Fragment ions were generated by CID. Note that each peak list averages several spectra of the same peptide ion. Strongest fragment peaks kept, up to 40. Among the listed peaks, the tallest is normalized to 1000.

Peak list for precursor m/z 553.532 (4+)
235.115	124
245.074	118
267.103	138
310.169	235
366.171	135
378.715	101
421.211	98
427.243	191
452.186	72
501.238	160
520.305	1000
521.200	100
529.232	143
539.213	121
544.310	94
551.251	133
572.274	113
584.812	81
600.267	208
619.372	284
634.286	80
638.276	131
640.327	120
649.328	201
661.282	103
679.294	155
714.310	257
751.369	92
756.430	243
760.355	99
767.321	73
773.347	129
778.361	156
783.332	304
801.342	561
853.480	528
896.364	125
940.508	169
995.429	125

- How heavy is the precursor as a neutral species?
  Neutral mass = 4 × (m/z − 1.00728) = 2210.099 Da.

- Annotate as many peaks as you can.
  310.169 is y(2), 520.305 is y(4), 619.372 is y(5), 756.430 is y(6), 378.715 is y(6)++, 853.480 is y(7), 427.243 is y(7)++, 940.508 is y(8), 584.812 is y(10)++, 649.328 is y(11)++, 529.232 is b(4), 600.267 is b(5), 714.310 is b(6), 801.342 is b(7), 640.327 is y(11)-H2O++, 783.332 is b(7)-H2O, 501.238 is a(4), 572.274 is a(5), 773.347 is a(7), 235.115 is int. PH, 245.074 is int. ED, 267.103 is int. EH, 366.171 is int. VEH, 421.211 is int. SPHV, 452.186 is int. EHAN, 544.310 is int. PHVPL

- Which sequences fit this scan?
  YVEHANSIEDLSPHVPLYK, very high